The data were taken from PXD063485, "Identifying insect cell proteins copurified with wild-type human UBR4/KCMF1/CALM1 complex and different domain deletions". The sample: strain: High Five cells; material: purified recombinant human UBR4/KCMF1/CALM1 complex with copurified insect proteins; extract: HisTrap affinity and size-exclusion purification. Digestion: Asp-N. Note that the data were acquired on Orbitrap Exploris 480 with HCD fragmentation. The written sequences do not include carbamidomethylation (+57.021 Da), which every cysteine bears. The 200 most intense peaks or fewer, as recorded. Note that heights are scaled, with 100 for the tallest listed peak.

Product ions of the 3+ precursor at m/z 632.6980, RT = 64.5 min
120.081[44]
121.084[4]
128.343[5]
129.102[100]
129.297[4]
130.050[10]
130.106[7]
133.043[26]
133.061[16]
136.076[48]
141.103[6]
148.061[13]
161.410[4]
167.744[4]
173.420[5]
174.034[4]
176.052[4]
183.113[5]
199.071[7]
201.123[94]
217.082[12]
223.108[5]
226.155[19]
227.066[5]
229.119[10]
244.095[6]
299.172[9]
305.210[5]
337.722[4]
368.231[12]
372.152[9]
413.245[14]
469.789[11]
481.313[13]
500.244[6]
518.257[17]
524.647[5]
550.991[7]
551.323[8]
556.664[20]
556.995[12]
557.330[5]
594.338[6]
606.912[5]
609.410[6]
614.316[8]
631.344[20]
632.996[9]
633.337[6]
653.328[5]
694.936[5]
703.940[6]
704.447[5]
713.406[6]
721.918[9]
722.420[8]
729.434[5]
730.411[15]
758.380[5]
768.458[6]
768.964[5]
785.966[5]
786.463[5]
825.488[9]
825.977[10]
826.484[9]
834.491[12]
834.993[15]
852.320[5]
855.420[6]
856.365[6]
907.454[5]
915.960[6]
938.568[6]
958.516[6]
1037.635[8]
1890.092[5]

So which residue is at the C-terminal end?
Asparagine (N).

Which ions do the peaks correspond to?
y1+ 133.061 | y4+ 518.257 | y6+ 730.411 | y8+ 958.516 | y10++ 594.338 | y13++ 721.918 | y14++ 785.966 | y15++ 834.491 | y15+++ 556.664 | b2+ 229.119 | b9+ 938.568 | b9++ 469.789 | y2-H2O+ 244.095 | y3-H2O+ 372.152 | y4-H2O+ 500.244 | y5-NH3+ 614.316 | y7-H2O+ 825.488 | y7-H2O++ 413.245 | y13-NH3++ 713.406 | y15-NH3++ 825.977 | a2+ 201.123 | int PKAA 368.231 | int PKAAI 481.313 | int PKAAIK 609.410 | y15+++ isotope 556.995 | y15+++ 2nd isotope 557.330 | y13++ isotope 722.420 | y14++ isotope 786.463 | y15-NH3++ isotope 826.484 | y15++ isotope 834.993

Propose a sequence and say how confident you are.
{"DIPKAAIKTDIVLKQEN": 0.99}